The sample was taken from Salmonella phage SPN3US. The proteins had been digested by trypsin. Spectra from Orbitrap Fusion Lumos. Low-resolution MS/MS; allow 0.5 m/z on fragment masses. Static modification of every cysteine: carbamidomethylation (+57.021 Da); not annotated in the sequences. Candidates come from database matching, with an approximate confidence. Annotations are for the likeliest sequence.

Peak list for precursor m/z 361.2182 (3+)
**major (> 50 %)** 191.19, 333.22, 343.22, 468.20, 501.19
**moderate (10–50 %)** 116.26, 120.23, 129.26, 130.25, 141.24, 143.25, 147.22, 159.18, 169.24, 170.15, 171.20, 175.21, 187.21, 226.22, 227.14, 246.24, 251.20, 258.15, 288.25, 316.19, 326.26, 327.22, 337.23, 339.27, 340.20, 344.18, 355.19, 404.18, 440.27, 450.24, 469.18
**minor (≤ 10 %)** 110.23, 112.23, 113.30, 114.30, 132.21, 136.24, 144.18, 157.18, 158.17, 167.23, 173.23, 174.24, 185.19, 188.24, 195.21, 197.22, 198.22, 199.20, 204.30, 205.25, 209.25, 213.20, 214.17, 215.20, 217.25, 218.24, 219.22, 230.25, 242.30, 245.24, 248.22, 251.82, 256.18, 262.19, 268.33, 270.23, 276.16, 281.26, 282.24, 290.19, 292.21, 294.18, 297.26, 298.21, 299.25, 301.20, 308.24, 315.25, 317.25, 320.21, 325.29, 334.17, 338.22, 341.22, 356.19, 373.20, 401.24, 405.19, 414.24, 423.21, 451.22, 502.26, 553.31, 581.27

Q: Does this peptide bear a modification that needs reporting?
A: No, none to report.

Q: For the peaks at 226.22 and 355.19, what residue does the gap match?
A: Gap of 128.97 observed, consistent with residue mass 129.04 for glutamate (E).

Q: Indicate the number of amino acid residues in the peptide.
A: 9 residues in total.

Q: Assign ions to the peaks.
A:
147.22,y1
333.22,y2
404.18,y3
501.19,y4
251.20,y4++
226.22,b2
355.19,b3
581.27,b5
340.20,b6++
316.19,y2-NH3
337.23,b3-H2O
468.20,b4 or b8++
159.18,imm. W
356.19,b3 iso1
405.19,y3 iso1
502.26,y4 iso1

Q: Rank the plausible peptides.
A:
1. KPELIPAWK | 0.99

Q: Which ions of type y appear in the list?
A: y1, y2, y3 and y4.

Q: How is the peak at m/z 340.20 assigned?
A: Ion b6++ is the peak at m/z 340.20: the first 6 residues (KPELIP), charge 2+.